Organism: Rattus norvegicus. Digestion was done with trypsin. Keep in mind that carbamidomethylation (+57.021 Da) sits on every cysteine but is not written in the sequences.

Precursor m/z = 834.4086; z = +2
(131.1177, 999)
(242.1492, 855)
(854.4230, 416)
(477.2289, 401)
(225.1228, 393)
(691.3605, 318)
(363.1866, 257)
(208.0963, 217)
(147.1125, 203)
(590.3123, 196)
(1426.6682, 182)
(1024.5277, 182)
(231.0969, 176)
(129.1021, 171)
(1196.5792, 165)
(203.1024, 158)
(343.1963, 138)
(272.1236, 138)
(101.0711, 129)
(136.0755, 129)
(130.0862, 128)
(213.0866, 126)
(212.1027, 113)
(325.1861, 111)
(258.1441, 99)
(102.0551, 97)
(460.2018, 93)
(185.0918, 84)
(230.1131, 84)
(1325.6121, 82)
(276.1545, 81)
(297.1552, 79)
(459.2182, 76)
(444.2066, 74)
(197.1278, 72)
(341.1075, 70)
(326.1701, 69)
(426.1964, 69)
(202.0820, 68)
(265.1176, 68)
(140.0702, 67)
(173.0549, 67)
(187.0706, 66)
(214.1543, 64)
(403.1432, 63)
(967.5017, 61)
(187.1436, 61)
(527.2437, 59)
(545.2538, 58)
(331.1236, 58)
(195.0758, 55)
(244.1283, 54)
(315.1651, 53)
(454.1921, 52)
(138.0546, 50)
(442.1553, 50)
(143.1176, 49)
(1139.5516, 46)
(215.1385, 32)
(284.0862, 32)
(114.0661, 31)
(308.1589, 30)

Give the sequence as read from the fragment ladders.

Precursor: m/z 834.4086; charge: 2+; neutral mass: 1666.803 Da.

In the y series, reading runs from the C-terminus and begins at water plus a proton (19.018):
y1 147.1125: +128.0947 = K
y2 276.1545: +129.0420 = E
y3 363.1866: +87.0321 = S
y4 477.2289: +114.0423 = N
y5 590.3123: +113.0834 = L/I
y6 691.3605: +101.0482 = T
y7 854.4230: +163.0625 = Y
y8 967.5017: +113.0787 = L/I
y9 1024.5277: +57.0260 = G
y10 1139.5516: +115.0239 = D
y11 1196.5792: +57.0276 = G
y12 1325.6121: +129.0329 = E
y13 1426.6682: +101.0561 = T
Delta mass, final y ion to intact peptide (MH+): 241.14 = perhaps L/I + Q (order unknown)

Beginning at a proton (1.007), read the b ions from the N-terminus:
b2 242.1492: +241.1419 = perhaps L/I + Q (order unknown)
b3 343.1963: +101.0471 = T

The steps fix {241.1419}TEGDGLYTLNSEK, where a mass stands for residues that they leave open. Leu and Ile weigh the same, so both are written L.

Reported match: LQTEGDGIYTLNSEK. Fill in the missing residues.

The gap of 241.1419 is LQ, calculated 241.143.
The whole peptide comes to 1666.805 Da, against 1666.803 measured.

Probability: 99%
Interpreted peaks: 101.0711 imm Q, 102.0551 imm E, 129.1021 y1-H2O, 130.0862 y1-NH3, 136.0755 imm Y, 147.1125 y1, 173.0549 int(GD), 187.0706 int(EG), 187.1436 int(TL-CO), 197.1278 int(TL-H2O), 202.0820 int(NS), 203.1024 int(TE-CO), 212.1027 int(QT-H2O), 213.0866 int(TE-H2O), 214.1543 a2, 215.1385 int(TL), 225.1228 b2-NH3, 230.1131 int(QT), 231.0969 int(TE), 242.1492 b2, 258.1441 y2-H2O, 265.1176 int(YT), 276.1545 y2, 297.1552 int(LNS-H2O), 315.1651 int(LNS), 325.1861 b3-H2O, 326.1701 b3-NH3, 331.1236 int(NSE), 343.1963 b3, 363.1866 y3, 403.1432 int(TEGD), 444.2066 int(LNSE), 459.2182 y4-H2O, 460.2018 y4-NH3, 477.2289 y4, 590.3123 y5, 691.3605 y6, 854.4230 y7, 967.5017 y8, 1024.5277 y9, 1139.5516 y10, 1196.5792 y11, 1325.6121 y12, 1426.6682 y13